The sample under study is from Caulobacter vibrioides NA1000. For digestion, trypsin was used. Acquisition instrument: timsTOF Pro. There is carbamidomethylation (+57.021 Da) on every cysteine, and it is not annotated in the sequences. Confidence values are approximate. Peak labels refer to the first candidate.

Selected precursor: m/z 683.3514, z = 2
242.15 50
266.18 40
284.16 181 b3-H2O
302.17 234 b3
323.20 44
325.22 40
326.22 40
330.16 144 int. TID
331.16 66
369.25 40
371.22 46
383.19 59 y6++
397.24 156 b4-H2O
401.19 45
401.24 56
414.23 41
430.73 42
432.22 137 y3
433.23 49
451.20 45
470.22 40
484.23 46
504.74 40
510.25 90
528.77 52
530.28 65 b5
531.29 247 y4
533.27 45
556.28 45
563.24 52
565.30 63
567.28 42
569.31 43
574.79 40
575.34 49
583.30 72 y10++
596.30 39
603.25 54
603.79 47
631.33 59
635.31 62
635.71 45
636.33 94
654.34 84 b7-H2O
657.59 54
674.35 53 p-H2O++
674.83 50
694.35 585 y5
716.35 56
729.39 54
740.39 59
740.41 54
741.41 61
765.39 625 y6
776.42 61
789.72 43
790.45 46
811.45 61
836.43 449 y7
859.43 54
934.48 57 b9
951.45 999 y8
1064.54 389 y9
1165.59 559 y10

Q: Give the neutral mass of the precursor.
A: Taking the proton mass 1.00728 off the m/z and then multiplying by 2 gives 1364.688 Da.

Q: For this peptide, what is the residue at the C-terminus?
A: Arginine (R)

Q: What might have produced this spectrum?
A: TVTIDAAYVQER
Assignment confidence: 99%

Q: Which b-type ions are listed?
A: b3, b5 and b9.

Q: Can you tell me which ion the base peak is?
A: m/z 951.45 = y8; the last 8 residues (DAAYVQER), charge 1+.